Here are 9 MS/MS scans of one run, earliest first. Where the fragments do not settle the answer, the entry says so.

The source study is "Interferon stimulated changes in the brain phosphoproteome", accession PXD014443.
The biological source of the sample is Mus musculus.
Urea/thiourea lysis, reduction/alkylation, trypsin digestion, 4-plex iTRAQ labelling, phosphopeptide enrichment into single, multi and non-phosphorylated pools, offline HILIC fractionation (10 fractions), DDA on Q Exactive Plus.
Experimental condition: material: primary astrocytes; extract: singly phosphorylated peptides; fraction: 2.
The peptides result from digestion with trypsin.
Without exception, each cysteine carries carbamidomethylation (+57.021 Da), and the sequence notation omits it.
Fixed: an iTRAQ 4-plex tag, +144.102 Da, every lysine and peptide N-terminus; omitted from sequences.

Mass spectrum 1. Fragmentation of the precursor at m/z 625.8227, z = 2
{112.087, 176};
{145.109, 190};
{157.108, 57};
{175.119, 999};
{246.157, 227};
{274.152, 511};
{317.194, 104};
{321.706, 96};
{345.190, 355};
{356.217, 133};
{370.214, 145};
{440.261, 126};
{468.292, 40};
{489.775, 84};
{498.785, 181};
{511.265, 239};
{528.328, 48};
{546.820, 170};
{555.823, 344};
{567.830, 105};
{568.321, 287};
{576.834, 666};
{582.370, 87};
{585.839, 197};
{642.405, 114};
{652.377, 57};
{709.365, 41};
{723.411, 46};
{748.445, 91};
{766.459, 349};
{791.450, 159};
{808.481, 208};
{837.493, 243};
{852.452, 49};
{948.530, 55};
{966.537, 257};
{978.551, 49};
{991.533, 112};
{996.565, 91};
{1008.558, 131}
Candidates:
* EAPS(ph)PTLRR (95%)
Intensity explained: 59% | Bond coverage: 4 of 8 | Source protein: Adenomatous polyposis coli protein (Apc, Q61315) | Species: Mus musculus
Fragment matches:
112.09	R-NH3 immonium
145.11	tag ion
157.11	y1-H2O
175.12	y1
246.16	a1
274.15	b1
317.19	a2
321.71	y5++
345.19	b2
356.22	y6-H3PO4++
440.26	y8-H3PO4++
468.29	internal PTLR
489.78	b8-H3PO4++
511.27	b4-H3PO4
528.33	y4-NH3
576.83	parent-H3PO4++
642.41	y5
709.37	b6-H3PO4
808.48	y7-H3PO4
978.55	b8-H3PO4

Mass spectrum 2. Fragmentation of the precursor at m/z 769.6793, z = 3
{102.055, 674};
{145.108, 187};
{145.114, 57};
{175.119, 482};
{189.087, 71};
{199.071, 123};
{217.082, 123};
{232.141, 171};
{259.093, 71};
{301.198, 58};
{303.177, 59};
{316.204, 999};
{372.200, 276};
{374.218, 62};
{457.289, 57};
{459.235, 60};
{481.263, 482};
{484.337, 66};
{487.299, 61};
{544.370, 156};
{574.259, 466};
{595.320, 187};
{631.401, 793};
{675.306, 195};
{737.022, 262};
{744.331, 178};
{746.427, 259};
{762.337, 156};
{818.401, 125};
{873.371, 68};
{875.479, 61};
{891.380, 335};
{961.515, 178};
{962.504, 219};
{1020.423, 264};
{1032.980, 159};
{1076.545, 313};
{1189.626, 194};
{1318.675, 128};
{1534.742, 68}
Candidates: not identified

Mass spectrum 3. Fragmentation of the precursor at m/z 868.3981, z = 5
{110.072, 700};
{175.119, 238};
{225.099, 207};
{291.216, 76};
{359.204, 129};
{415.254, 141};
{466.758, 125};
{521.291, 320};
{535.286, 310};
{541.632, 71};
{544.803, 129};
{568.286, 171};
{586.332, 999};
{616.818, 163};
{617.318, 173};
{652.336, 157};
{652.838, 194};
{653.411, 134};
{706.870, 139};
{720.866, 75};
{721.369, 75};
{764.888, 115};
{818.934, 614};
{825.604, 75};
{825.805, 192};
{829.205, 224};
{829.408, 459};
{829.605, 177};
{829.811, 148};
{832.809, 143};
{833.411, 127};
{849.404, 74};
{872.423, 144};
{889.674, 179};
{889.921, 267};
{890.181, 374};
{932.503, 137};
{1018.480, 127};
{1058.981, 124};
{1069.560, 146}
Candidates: unassigned

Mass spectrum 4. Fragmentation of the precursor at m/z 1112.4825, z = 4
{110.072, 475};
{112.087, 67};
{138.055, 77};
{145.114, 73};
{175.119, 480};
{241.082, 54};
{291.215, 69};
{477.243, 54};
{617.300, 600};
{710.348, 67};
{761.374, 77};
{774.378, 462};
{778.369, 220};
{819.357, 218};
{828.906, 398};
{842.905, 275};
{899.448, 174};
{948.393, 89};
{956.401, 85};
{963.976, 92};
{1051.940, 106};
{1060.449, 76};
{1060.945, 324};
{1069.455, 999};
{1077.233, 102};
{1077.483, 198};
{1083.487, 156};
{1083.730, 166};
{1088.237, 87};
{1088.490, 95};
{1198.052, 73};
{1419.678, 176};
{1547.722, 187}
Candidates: no reliable match

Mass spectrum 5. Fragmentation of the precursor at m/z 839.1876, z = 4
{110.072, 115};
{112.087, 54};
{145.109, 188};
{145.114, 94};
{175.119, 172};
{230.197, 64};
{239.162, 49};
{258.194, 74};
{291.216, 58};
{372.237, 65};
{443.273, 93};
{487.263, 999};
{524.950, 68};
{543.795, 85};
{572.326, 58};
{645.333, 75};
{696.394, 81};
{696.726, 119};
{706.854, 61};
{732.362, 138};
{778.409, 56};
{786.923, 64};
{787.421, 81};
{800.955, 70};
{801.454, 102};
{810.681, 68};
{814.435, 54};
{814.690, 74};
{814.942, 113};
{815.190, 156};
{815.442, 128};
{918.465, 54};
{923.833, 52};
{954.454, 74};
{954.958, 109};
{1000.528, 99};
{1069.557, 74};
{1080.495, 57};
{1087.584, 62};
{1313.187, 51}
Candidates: unassigned

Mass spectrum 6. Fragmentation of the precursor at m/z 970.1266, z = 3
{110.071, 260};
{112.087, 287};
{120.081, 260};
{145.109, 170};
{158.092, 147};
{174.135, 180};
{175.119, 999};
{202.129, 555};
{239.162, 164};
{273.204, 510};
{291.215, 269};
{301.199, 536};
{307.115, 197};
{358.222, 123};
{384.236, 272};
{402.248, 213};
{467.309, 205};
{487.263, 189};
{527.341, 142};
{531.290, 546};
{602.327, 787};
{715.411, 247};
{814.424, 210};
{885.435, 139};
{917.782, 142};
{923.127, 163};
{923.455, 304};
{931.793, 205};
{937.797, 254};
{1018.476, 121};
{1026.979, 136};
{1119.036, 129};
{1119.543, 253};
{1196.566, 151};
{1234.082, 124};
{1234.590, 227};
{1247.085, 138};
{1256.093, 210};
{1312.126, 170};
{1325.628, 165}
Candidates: no confident match

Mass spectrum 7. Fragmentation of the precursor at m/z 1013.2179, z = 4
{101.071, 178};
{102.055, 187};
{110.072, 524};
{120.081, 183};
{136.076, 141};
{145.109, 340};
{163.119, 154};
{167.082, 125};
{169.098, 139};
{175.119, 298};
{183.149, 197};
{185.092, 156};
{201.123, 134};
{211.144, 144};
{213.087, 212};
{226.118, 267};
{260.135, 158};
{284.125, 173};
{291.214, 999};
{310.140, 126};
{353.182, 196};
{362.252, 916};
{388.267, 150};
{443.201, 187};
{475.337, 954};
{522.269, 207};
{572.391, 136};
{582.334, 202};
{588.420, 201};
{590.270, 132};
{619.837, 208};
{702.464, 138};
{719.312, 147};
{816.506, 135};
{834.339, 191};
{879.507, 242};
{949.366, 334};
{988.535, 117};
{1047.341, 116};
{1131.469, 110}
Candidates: unknown

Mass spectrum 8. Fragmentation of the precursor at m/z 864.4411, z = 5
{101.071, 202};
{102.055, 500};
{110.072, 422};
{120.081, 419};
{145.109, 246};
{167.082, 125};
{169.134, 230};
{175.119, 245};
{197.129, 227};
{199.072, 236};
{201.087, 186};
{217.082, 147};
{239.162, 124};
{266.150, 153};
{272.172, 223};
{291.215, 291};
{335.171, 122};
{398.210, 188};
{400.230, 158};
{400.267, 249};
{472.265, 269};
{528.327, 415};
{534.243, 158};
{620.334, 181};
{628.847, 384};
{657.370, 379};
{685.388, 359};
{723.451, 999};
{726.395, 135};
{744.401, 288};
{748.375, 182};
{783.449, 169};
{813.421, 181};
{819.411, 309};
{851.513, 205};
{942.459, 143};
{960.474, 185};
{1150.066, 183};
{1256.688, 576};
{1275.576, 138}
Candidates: none found

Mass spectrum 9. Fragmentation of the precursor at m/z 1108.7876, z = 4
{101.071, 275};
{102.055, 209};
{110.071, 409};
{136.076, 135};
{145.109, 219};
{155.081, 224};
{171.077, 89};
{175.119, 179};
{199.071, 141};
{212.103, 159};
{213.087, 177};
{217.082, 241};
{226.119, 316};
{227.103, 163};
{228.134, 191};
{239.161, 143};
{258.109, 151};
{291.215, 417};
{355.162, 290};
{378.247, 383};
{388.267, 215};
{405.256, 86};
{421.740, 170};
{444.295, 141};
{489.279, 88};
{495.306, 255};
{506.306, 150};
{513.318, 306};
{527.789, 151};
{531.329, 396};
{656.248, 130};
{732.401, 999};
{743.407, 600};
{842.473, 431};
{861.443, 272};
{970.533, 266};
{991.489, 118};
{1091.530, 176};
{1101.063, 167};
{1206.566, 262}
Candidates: unassigned